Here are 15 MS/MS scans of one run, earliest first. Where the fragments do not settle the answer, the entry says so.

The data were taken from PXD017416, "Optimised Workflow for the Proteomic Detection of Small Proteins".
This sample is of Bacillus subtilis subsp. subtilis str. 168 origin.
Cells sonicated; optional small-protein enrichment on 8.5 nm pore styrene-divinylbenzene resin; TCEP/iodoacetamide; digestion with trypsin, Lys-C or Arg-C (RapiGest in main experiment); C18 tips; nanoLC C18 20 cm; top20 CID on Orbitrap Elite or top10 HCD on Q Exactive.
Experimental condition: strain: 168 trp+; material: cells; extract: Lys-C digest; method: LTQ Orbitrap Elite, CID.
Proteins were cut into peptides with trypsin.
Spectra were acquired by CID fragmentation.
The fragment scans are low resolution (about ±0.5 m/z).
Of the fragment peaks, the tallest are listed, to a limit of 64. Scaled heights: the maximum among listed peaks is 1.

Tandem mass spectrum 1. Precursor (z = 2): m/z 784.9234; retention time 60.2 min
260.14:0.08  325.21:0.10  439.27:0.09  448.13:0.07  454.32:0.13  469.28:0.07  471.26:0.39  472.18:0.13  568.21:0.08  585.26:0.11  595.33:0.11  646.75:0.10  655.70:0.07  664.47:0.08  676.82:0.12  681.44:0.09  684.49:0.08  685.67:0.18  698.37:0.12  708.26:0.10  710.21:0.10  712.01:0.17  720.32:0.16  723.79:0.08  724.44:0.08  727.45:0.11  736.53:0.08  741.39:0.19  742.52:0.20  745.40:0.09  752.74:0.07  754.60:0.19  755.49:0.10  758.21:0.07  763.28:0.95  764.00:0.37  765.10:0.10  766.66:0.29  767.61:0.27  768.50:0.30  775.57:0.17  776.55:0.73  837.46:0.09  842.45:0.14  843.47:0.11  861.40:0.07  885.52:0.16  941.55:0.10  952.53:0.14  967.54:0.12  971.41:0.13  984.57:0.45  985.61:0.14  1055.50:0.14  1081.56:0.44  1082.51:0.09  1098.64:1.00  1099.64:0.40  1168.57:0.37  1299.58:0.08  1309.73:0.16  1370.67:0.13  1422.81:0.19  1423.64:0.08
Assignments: none
First choice: unassigned

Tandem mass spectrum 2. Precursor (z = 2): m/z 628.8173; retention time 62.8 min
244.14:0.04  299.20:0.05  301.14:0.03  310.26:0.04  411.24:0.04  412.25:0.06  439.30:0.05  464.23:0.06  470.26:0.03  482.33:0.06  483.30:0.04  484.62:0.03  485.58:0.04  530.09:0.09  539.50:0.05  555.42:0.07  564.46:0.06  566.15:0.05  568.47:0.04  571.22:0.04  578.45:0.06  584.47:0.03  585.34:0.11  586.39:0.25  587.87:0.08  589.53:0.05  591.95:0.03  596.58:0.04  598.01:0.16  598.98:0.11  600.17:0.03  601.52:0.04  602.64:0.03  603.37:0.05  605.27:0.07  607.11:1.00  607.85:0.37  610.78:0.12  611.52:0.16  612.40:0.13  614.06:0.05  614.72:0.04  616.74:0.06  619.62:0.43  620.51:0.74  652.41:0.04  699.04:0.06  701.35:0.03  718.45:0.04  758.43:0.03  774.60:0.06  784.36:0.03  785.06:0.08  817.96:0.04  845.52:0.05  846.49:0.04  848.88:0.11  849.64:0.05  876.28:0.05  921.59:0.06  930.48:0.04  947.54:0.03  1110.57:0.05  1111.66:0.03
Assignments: none
First choice: unknown

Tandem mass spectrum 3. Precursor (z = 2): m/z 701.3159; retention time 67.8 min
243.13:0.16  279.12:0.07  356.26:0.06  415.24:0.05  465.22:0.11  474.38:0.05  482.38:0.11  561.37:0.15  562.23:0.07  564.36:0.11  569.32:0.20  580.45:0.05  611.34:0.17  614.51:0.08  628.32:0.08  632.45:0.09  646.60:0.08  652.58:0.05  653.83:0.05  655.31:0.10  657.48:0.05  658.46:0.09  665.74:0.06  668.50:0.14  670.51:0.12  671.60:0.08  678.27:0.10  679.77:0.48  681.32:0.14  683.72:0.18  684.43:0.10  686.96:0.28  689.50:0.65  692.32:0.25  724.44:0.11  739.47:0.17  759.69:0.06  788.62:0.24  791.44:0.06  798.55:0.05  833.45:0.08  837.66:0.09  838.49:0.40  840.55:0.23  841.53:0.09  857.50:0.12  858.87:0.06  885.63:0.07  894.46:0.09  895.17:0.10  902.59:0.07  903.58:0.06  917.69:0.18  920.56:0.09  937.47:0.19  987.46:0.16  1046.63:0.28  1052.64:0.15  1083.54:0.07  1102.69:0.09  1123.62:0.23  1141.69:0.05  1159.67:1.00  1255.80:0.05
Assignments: 243.13 [b2]; 415.24 [b4]; 569.32 [y5]; 580.45 [y11^2+]; 668.50 [y6]; 692.32 [parent-18^2+]; 739.47 [y7]; 833.45 [b8]; 840.55 [y8]; 841.53 [y8 M+1]; 987.46 [y9]; 1083.54 [a10]; 1102.69 [y10]; 1141.69 [y11-18]; 1159.67 [y11]; 1255.80 [b12]
First choice: (cam)-NAGDFTAVDYSGK, 65% / none of these, 35%

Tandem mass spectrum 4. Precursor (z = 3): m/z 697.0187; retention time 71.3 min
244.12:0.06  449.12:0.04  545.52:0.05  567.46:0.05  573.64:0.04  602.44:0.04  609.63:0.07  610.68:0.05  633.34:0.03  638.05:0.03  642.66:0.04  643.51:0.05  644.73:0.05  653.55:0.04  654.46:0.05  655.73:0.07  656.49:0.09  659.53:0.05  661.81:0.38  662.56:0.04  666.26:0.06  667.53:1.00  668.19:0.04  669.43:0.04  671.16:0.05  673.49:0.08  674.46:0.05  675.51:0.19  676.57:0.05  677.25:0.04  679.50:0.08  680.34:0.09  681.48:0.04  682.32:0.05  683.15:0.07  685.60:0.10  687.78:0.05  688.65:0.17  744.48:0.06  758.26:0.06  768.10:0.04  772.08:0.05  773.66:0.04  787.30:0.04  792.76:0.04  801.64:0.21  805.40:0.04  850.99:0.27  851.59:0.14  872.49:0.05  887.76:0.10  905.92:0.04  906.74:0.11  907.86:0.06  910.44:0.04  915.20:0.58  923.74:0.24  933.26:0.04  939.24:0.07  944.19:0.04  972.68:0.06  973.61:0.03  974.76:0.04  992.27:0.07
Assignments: 449.12 [b4]; 602.44 [y5]; 667.53 [b19^3+]; 673.49 [y6 or b13^2+]; 677.25 [b6]; 801.64 [b16^2+]; 805.40 [b7]; 850.99 [b17^2+]; 872.49 [y8]; 915.20 [b18^2+]
First choice: VSFDVEQGARGAQAANVQK(carb)A, 90%
Elemental formula: C87H141N29O31; Source protein: Cold shock protein CspC (cspC, P39158); Position in protein: 47-66; Species: Bacillus subtilis

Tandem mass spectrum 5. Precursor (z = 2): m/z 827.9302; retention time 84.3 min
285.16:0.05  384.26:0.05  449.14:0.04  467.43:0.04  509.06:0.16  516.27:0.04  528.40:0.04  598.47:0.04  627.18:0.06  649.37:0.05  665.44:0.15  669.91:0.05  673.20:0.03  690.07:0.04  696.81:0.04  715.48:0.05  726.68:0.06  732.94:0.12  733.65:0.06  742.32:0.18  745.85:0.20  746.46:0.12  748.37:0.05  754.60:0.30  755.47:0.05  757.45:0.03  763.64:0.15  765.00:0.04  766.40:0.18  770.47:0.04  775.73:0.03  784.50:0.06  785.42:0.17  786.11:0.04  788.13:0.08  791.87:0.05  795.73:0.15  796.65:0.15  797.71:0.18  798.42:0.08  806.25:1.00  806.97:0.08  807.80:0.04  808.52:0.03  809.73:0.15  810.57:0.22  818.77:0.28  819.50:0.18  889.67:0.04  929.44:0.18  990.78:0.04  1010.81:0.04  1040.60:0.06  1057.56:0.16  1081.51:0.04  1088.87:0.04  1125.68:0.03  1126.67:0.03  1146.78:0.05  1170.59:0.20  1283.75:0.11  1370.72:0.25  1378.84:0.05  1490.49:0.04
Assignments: 285.16 [b2]; 467.43 [b4-18]; 509.06 [y4]; 598.47 [b5]; 665.44 [y6]; 748.37 [y7-18]; 766.40 [y7]; 818.77 [parent-18^2+]; 889.67 [b7]; 929.44 [y8]; 1057.56 [y9]; 1146.78 [b10]; 1170.59 [y10]; 1283.75 [y11]; 1370.72 [y12]
First choice: (carb)-LKSIIQYTGVSDC(cam)K, 45% / LK(carb)SIIQYTGVSDC(cam)K, 45% / none of these, 10%
The fragments leave the site open.
Source protein: Aspartyl/glutamyl-tRNA(Asn/Gln) amidotransferase subunit B (gatB, O30509); Position in protein: 171-184; Species: Bacillus subtilis

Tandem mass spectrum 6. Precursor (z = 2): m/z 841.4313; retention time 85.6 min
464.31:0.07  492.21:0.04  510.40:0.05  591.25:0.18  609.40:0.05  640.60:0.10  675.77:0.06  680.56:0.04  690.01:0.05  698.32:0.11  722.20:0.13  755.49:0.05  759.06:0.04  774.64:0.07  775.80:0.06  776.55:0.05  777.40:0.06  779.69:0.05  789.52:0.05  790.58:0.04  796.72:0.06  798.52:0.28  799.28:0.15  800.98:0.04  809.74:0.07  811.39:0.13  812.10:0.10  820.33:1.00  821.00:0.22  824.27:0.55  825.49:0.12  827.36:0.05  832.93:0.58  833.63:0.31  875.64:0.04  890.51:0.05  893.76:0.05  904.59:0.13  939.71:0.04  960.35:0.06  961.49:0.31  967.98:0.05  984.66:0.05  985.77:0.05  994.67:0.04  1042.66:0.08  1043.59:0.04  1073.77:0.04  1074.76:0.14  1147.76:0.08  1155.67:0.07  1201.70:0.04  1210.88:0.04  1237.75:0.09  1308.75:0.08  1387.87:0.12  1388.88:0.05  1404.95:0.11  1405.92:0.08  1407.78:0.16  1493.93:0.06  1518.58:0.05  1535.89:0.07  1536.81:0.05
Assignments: 464.31 [y4]; 510.40 [b4-17]; 640.60 [b5]; 698.32 [y6]; 984.66 [b9]; 985.77 [y9]; 1042.66 [y10]; 1043.59 [y10 M+1]; 1147.76 [b10]; 1155.67 [y11]; 1201.70 [b11-17]; 1387.87 [b13-17]; 1388.88 [b13-17 M+1]; 1404.95 [b13]; 1405.92 [b13 M+1]; 1535.89 [b14]; 1536.81 [b14 M+1]
First choice: (carb)-RTILIGGTEYAGEMK, 75% / none of these, 25%

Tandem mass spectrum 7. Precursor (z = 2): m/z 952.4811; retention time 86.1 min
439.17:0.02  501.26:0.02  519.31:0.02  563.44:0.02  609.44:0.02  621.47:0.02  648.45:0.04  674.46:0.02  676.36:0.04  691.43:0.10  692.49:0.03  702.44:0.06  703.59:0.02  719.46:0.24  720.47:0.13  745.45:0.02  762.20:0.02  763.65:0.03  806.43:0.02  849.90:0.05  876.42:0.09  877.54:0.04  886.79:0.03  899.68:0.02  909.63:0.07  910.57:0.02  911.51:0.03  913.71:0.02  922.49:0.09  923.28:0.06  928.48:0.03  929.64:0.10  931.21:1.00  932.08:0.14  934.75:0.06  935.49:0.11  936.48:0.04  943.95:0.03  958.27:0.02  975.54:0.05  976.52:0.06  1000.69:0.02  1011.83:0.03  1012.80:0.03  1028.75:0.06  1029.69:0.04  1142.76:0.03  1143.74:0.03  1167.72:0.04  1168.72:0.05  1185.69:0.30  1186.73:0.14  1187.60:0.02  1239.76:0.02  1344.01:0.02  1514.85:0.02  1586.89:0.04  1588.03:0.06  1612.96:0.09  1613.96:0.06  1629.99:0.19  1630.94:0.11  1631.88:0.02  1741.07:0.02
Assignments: 519.31 [y4]; 563.44 [b4]; 648.45 [y5]; 691.43 [a6]; 702.44 [b6-17]; 703.59 [b6-17 M+1]; 719.46 [b6]; 720.47 [b6 M+1]; 876.42 [y7]; 877.54 [y7 M+1]; 929.64 [b8]; 975.54 [y8]; 1028.75 [b9]; 1029.69 [b9 M+1]; 1142.76 [b10]; 1167.72 [y10-18]; 1168.72 [y10-17]; 1185.69 [y10]; 1186.73 [y10 M+1]; 1239.76 [b11-17]; 1514.85 [b13]; 1612.96 [b14-17]; 1613.96 [b14-17 M+1]; 1629.99 [b14]; 1630.94 [b14 M+1]
First choice: (carb)-YRISGVPIVNNEEDQK, 80% / none of these, 20%

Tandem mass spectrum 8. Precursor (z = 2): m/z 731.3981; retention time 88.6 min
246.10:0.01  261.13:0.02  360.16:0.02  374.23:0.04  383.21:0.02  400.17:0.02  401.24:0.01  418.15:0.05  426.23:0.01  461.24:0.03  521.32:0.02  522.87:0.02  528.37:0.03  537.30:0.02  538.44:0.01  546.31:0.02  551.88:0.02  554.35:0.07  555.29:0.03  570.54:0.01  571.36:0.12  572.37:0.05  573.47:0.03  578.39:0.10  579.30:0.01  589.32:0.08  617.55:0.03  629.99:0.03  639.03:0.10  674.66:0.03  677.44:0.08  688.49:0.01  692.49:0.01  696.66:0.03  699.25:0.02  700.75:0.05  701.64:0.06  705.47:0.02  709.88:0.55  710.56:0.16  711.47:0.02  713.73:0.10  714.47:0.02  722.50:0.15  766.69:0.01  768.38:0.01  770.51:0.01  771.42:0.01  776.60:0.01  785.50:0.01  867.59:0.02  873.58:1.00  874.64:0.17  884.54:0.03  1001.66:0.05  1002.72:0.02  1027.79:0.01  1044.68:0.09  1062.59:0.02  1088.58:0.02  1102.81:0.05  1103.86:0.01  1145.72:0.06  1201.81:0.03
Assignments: 374.23 [y4]; 418.15 [b4]; 521.32 [y5]; 522.87 [y10^2+]; 571.36 [b5-18]; 578.39 [y6]; 579.30 [y6 M+1]; 589.32 [b5]; 639.03 [y12^2+]; 677.44 [y7]; 722.50 [parent-18^2+]; 873.58 [y9]; 874.64 [y9 M+1]; 884.54 [b8]; 1044.68 [y10]; 1088.58 [b10]; 1145.72 [y11]; 1201.81 [b11]
First choice: ANMTK(carb)PVVGFIGGK, 70% / (carb)-ANMTKPVVGFIGGK, 20%
The fragments leave the site open.
Source protein: Succinate--CoA ligase [ADP-forming] subunit alpha (sucD, P80865); Position in protein: 224-237; Species: Bacillus subtilis

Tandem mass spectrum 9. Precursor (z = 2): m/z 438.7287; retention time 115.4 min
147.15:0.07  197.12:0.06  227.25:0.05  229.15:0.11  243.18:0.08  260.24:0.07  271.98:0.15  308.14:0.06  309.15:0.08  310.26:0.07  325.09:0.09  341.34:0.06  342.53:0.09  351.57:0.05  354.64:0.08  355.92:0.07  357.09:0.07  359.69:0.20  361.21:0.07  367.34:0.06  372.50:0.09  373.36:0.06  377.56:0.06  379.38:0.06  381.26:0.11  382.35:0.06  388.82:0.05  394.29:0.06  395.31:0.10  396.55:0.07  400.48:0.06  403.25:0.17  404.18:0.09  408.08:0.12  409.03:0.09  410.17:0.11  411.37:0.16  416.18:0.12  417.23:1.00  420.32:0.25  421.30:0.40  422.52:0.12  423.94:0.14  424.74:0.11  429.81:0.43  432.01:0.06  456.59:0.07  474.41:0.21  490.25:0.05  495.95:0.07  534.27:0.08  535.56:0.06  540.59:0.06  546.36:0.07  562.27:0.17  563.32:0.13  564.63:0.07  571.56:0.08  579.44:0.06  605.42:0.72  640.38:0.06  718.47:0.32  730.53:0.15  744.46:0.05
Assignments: 147.15 [y1]; 260.24 [y2]; 341.34 [y3-18]; 359.69 [y6^2+]; 403.25 [b3]; 429.81 [parent-18^2+]; 474.41 [y4]; 490.25 [a4]; 605.42 [y5]; 718.47 [y6]; 730.53 [b6]
First choice: (carb)-DIMDVIK, 85% / none of these, 15%
Elemental formula: C37H65N9O13S; Source protein: UDP-N-acetylenolpyruvoylglucosamine reductase (murB, P18579); Position in protein: 48-54; Species: Bacillus subtilis

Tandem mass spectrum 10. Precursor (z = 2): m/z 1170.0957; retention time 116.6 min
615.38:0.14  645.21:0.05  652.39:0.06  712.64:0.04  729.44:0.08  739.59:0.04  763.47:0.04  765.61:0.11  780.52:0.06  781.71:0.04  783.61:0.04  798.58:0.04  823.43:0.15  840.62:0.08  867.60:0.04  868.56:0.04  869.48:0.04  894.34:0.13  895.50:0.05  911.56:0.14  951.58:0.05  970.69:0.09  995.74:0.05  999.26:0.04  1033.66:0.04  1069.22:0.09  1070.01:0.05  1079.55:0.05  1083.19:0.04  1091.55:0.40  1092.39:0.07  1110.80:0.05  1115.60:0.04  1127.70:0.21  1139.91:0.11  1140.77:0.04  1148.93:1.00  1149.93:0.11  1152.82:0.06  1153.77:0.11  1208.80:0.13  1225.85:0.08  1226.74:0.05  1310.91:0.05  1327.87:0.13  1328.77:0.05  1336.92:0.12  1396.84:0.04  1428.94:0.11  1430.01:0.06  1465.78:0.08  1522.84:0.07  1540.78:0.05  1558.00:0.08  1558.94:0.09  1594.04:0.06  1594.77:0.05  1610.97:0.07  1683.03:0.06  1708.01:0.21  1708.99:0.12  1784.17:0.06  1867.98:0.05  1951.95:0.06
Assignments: 615.38 [y5]; 652.39 [b5-17]; 729.44 [y6]; 765.61 [b6-17]; 840.62 [y7-17]; 911.56 [b7]; 970.69 [y17^2+]; 995.74 [b8-17]; 1091.55 [y19^2+]; 1208.80 [b11-17]; 1225.85 [b11]; 1226.74 [b11 M+1]; 1327.87 [y12]; 1328.77 [y12 M+1]; 1336.92 [b12-17]; 1428.94 [y13]; 1430.01 [y13 M+1]; 1465.78 [b13-17]; 1540.78 [y14-17]; 1558.00 [y14]; 1558.94 [y14 M+1]; 1594.04 [b14-17]; 1610.97 [b14]; 1708.01 [b15-17]; 1708.99 [b15-17 M+1]; 1784.17 [y16]
First choice: (carb)-DIQRLIETGGVQEQNPEELK, 85% / none of these, 15%
Elemental formula: C98H163N29O37; Source protein: Lipoamide acyltransferase component of branched-chain alpha-keto acid dehydrogenase complex (bfmBB, P37942); Position in protein: 148-167; Species: Bacillus subtilis

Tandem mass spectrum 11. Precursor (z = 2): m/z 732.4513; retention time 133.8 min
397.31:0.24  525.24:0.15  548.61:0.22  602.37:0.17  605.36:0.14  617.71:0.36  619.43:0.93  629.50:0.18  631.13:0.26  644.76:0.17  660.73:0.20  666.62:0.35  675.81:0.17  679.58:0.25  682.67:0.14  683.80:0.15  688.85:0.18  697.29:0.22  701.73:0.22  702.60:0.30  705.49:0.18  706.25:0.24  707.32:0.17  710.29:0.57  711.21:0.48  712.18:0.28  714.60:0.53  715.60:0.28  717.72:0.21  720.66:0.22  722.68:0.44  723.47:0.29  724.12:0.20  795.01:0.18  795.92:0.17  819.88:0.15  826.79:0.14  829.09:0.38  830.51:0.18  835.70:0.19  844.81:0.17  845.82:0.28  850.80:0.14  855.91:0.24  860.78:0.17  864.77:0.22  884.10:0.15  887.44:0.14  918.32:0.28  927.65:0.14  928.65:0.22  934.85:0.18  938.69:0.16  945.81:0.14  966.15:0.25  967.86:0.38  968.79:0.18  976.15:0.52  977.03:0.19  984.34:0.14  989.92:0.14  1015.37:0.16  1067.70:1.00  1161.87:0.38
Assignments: 397.31 [b4]; 619.43 [y12^2+]; 629.50 [y6]; 666.62 [b13^2+]; 705.49 [b7-17]; 722.68 [b7]; 835.70 [b8]; 934.85 [b9]; 1067.70 [y10]; 1161.87 [b11]
First choice: IIAVPGK(carb)LVNIVAN, 30% / none of these, 70%

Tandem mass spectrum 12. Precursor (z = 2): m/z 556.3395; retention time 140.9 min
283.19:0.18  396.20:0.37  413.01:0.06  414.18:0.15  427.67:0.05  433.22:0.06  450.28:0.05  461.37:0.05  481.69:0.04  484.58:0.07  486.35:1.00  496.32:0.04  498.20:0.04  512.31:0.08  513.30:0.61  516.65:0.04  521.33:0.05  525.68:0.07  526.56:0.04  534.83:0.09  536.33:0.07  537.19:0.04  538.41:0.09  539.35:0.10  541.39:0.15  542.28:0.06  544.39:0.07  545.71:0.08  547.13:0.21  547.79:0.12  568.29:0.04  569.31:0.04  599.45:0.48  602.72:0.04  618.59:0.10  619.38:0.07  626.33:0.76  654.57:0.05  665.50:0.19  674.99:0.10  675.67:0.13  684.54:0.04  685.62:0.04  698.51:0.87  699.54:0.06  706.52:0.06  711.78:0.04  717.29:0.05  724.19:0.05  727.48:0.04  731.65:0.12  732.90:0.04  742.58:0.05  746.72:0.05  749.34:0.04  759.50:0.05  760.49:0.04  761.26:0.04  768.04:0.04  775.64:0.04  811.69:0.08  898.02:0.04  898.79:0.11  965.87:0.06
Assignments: 283.19 [b3-18]; 396.20 [b4-18]; 414.18 [b4]; 486.35 [y4]; 513.30 [b5]; 599.45 [y5]; 626.33 [b6]; 698.51 [y6]; 699.54 [y6 M+1]; 811.69 [y7]; 898.79 [y8]
First choice: (carb)-AVSLVLPELK, 90%
Elemental formula: C51H90N12O15; Source protein: Glyceraldehyde-3-phosphate dehydrogenase 1 (gapA, P09124); Position in protein: 215-224; Species: Bacillus subtilis

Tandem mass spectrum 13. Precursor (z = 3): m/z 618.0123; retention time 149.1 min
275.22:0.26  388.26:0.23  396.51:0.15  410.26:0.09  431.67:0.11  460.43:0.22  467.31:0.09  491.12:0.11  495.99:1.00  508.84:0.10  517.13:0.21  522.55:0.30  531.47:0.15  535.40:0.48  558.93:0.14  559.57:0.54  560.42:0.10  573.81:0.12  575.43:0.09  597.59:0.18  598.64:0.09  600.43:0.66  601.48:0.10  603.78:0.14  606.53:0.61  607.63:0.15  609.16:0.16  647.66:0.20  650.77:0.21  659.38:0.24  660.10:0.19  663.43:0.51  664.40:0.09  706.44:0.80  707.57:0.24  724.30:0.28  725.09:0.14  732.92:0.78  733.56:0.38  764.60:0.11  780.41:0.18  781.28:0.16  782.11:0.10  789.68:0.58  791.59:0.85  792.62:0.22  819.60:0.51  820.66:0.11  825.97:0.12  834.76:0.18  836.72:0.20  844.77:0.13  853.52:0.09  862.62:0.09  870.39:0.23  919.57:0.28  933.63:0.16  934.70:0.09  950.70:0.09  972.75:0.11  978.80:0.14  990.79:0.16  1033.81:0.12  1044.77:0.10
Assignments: 275.22 [y2]; 388.26 [y3]; 460.43 [y8^2+ or b3]; 467.31 [b7^2+]; 495.99 [b8^2+]; 522.55 [b9-18^2+]; 531.47 [b9^2+]; 535.40 [y4]; 573.81 [y10^2+]; 647.66 [y11^2+]; 659.38 [b11^2+]; 663.43 [y5]; 664.40 [y5 M+1]; 706.44 [b5]; 707.57 [b5 M+1]; 732.92 [b12^2+]; 789.68 [b13^2+]; 791.59 [y6]; 792.62 [y6 M+1]; 819.60 [b6]; 820.66 [b6 M+1]; 853.52 [b14^2+]; 862.62 [y7]; 919.57 [y8]; 933.63 [b7]; 934.70 [b7 M+1]
First choice: (carb)-RFLVFLNGAQQFIQK, 70% / none of these, 30%

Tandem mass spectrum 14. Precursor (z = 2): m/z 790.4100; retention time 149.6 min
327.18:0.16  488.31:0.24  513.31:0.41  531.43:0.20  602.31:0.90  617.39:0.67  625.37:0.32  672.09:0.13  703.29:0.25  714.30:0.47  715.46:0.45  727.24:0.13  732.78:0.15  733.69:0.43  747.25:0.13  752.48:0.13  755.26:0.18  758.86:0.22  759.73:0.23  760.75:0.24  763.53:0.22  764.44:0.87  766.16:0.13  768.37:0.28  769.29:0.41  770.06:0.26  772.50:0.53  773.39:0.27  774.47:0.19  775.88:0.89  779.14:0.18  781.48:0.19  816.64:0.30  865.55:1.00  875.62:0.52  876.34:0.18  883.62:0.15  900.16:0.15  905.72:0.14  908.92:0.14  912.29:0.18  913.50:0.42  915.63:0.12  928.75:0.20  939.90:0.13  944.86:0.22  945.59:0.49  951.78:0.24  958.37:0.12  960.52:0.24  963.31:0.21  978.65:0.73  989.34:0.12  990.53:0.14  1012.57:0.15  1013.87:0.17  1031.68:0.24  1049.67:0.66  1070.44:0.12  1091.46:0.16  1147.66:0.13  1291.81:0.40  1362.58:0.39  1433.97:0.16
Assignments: 327.18 [b3-18]; 488.31 [y5]; 513.31 [b4-18]; 531.43 [b4]; 602.31 [b5]; 617.39 [y6]; 764.44 [y7]; 781.48 [parent-18^2+]; 816.64 [b7]; 865.55 [y8]; 945.59 [b8-18]; 978.65 [y9]; 1031.68 [y10-18]; 1049.67 [y10]; 1291.81 [b11]
First choice: (carb)-LSTWALTFEQAAAK, 85% / none of these, 15%
Elemental formula: C72H110N18O22; Source protein: Pyruvate carboxylase (pyc, Q9KWU4); Position in protein: 400-413; Species: Bacillus subtilis

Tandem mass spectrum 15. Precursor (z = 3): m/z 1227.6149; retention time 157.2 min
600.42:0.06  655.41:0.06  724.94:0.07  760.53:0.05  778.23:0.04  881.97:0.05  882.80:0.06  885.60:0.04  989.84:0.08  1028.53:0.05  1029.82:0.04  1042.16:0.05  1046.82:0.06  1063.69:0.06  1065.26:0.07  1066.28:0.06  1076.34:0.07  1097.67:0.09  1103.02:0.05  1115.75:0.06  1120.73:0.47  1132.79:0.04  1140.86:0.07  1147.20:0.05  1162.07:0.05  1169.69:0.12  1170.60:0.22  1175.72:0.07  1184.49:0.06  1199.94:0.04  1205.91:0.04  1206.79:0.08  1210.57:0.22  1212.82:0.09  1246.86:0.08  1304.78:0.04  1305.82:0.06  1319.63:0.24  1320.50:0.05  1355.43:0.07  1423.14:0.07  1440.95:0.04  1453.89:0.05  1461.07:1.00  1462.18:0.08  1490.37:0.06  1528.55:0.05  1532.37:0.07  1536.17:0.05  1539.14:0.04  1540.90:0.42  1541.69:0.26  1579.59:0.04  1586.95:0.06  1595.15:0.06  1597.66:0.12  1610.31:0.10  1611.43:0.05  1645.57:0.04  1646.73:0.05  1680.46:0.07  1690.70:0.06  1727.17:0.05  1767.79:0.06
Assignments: 600.42 [b5]; 881.97 [y16^2+]; 989.84 [y18^2+]; 1120.73 [y20^2+]; 1170.60 [y21^2+]; 1206.79 [y10]; 1210.57 [b10-18]; 1319.63 [y23^2+]; 1355.43 [y24^2+]; 1461.07 [y26^2+]; 1540.90 [y27^2+]; 1597.66 [y28^2+]; 1610.31 [b28^2+]
First choice: DIEELC(cam)PNAWLVNFTN(deam)PAGMVTEALLRYSNLK selected as M+1, 55% / DIEELC(cam)PNAWLVN(deam)FTNPAGMVTEALLRYSNLK selected as M+1, 15% / none of these, 30%